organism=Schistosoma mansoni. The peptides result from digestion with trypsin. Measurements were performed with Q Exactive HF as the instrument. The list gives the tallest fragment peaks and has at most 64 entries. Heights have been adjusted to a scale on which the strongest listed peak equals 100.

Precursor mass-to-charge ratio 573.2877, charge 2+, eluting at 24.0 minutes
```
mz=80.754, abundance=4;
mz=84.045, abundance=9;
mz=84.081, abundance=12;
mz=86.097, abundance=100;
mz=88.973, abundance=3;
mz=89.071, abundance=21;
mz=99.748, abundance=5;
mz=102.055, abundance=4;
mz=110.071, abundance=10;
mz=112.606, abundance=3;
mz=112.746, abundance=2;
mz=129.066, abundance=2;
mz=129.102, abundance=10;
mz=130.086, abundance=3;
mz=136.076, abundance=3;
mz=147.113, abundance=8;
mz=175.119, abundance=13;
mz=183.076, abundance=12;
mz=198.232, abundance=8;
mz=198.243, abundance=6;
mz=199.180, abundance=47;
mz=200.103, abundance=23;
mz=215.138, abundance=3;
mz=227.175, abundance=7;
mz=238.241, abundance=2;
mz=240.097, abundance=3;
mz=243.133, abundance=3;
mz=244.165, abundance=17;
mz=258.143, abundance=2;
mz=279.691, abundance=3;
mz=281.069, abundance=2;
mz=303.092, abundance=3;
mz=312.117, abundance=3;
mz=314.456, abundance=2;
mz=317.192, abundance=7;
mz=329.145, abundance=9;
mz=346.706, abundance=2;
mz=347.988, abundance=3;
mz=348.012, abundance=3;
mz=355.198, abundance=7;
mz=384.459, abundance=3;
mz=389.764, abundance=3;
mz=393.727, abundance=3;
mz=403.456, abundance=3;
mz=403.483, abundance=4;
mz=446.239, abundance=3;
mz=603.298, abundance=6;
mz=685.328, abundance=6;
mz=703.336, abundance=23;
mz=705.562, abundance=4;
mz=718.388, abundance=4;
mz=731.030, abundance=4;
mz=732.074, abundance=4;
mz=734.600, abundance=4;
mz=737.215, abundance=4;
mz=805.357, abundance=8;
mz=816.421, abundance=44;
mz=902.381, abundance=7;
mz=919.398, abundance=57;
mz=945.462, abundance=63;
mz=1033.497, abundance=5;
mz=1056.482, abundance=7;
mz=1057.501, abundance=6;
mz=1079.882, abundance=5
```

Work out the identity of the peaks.
147.113 y1; 244.165 y2; 603.298 y5; 805.357 y7; 919.398 y8; 227.175 b2; 129.102 y1-H2O; 130.086 y1-NH3; 355.198 y3-H2O; 199.180 a2; 84.045 E-H2O immonium; 84.081 K-NH3 immonium; 86.097 L/I immonium; 102.055 E immonium

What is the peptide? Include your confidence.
{"IINSDTEEPK": 0.98}